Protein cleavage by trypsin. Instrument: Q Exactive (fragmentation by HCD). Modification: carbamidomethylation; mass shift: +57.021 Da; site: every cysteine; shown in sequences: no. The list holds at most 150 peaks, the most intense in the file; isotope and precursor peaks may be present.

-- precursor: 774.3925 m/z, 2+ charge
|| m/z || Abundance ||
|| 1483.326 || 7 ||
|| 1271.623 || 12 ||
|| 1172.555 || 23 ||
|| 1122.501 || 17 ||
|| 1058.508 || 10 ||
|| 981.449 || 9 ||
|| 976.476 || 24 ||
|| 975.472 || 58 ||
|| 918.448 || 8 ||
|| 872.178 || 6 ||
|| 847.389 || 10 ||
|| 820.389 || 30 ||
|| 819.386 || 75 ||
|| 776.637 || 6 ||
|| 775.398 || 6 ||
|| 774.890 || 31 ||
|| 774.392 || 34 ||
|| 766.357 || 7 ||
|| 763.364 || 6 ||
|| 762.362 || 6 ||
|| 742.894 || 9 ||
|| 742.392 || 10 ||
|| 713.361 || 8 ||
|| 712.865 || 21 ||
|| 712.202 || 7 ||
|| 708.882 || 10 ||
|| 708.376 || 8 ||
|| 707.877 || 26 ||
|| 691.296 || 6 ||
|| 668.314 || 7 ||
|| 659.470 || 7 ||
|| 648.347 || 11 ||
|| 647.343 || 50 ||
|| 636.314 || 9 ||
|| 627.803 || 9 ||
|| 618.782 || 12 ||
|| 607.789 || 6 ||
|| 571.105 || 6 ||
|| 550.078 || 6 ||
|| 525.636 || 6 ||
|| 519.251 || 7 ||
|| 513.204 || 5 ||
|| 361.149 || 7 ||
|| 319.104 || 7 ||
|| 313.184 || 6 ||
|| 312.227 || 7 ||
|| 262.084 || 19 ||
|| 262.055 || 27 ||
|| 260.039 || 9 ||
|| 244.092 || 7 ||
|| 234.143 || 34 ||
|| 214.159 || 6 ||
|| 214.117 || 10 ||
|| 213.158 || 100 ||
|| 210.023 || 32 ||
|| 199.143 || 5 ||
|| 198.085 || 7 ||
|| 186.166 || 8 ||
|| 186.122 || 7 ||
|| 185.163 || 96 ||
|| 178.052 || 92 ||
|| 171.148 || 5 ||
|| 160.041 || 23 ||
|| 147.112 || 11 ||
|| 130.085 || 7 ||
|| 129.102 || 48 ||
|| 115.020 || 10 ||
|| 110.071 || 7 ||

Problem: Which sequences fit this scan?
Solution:
1) IVVNM[+15.9949]GVGDAARDSK (near certain, 99%)

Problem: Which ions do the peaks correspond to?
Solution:
- b2, 213.158
- a2, 185.163
- y8, 819.386
- y10, 975.472
- y6, 647.343
- y1-18, 129.102
- y2, 234.143
- parent^2+, 774.392
- parent^2+ isotope, 774.890
- y8 isotope, 820.389
- y10 isotope, 976.476
- y12-64, 1172.555
- NM[+15.9949] internal, 262.084
- y11, 1122.501
- y12^2+, 618.782
- y13-64, 1271.623
- y6 isotope, 648.347
- y1, 147.112
- parent-64^2+, 742.392
- y11-64, 1058.508
- VN internal, 214.117
- parent-64^2+ isotope, 742.894
- y13-64^2+, 636.314
- a2 isotope, 186.166
- y9, 918.448
- VN-28 internal, 186.122
- y13^2+, 668.314
- NM[+15.9949]G internal, 319.104
- b3, 312.227
- GDA internal, 244.092
- y1-17, 130.085
- VNM[+15.9949] internal, 361.149
- parent^2+ 2nd isotope, 775.398
- VVN internal, 313.184
- y7, 762.362
- y7 isotope, 763.364
- b2 isotope, 214.159
- VV-28 internal, 171.148
- VV internal, 199.143

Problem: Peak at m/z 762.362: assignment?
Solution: Ion y7 is the peak at m/z 762.362: the last 7 residues (DAARDSK), charge 1+.

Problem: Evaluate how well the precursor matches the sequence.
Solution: The calculated m/z is 774.3959, so the error is -4.5 ppm.